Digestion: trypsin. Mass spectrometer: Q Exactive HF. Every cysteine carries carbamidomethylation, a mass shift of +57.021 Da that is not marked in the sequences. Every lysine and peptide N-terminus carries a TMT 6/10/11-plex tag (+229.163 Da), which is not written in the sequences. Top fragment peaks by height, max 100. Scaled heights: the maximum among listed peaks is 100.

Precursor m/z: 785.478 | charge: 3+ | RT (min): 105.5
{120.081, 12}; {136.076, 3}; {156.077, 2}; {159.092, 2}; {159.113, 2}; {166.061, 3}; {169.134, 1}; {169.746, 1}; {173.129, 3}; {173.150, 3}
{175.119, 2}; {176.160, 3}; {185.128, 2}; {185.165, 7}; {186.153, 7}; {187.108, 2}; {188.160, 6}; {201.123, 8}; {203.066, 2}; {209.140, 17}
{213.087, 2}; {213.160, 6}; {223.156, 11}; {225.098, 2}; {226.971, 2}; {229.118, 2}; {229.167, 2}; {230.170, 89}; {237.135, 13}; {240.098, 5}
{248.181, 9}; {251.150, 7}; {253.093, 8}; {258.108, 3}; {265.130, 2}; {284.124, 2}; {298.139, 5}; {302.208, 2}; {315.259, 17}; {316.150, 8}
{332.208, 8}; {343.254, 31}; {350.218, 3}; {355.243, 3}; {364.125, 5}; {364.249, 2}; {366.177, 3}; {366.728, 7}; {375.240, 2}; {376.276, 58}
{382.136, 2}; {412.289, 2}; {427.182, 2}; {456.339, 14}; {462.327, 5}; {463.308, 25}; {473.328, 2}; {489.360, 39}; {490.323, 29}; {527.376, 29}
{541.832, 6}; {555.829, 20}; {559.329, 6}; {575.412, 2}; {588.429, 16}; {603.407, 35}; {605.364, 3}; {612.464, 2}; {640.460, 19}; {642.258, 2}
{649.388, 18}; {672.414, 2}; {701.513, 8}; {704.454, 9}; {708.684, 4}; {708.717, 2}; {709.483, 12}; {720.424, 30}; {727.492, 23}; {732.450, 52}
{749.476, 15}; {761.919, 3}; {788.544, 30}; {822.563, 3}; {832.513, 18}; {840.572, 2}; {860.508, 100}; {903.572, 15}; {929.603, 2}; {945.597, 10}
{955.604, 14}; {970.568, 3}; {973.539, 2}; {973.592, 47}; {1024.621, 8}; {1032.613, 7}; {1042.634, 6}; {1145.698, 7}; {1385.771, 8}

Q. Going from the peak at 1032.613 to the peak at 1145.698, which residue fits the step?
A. The residue matching the gap of 113.085 is leucine or isoleucine (L/I), residue mass 113.084.

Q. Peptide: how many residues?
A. The peptide is 16 residues long.

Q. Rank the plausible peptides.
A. LFLEQIHVLEN(deam)SLVLK [99%]

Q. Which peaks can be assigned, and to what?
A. immonium F = 120.081, int. SL-CO = 173.129, int. VL-CO = 185.165, int. SL = 201.123, int. N(deam)S = 203.066, int. HV-CO = 209.140, int. VL = 213.160, int. IH-CO = 223.156, tag ion = 230.170, int. HV = 237.135, int. EQ-H2O = 240.098, int. IH = 251.150, int. EQ = 258.108, int. N(deam)SL-H2O = 298.139, a1 = 315.259, int. N(deam)SL = 316.150, b1 = 343.254, int. IHV = 350.218, y1 = 376.276, a2 = 462.327, y2 = 489.360, b2 = 490.323, b7++ = 555.829, a3 = 575.412, y3 = 588.429, b3 = 603.407, b8++ = 605.364, y4 = 701.513, a4 = 704.454, b4 = 732.450, y5 = 788.544, a5 = 832.513, b5 = 860.508, y6 = 903.572, a6 = 945.597, b6 = 973.592, y7 = 1032.613, y8 = 1145.698

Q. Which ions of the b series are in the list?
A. b1, b2, b3, b4, b5, b6, b7 and b8.

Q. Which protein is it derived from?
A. Major urinary protein 11 (Mup11, P04938), residues 59 to 74; the same sequence is also encoded elsewhere (other genes: 10).